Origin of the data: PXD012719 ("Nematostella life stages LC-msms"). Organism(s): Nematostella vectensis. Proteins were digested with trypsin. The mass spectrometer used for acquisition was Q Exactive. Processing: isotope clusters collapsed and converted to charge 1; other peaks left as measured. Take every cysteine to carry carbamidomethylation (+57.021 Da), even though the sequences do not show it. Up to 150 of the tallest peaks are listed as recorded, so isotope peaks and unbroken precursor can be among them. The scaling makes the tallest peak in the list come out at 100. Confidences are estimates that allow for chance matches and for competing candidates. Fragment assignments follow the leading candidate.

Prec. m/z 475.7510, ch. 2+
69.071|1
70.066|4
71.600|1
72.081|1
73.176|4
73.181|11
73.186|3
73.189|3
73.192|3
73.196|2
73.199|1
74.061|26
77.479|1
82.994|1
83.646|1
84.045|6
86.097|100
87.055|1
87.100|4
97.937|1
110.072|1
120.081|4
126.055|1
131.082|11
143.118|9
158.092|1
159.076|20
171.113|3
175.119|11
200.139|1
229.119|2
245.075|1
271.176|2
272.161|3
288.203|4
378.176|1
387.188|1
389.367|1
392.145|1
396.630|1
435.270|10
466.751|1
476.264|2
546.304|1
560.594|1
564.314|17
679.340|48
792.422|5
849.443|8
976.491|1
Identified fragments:
* 175.12 = y1
* 288.20 = y2
* 435.27 = y3
* 564.31 = y4
* 679.34 = y5
* 792.42 = y6
* 849.44 = y7
* 159.08 = b2
* 272.16 = b3
* 387.19 = b4
* 158.09 = y1-NH3
* 271.18 = y2-NH3
* 546.30 = y4-H2O
* 74.06 = a1
* 131.08 = a2
* 143.12 = internal-GI-CO
* 171.11 = internal-GI
* 229.12 = internal-ID
* 245.08 = internal-DE
* 392.15 = internal-DEF
* 84.05 = imm E-H2O
* 86.10 = imm L/I
* 120.08 = imm F
* 87.10 = imm L/I 13C
Suggested sequence: TGIDEFLR (prob. 99%)
Calculated mass: 949.4869 Da | Error: +0.6 ppm | Explained intensity: 86% | Bond coverage: 7 of 7 | From protein: protein disulfide-isomerase (NEMVEDRAFT_v1g117546, A7SGL1) | Position in protein: 367-374 | Observed mass: 949.487 Da | Stretches of unproven order: none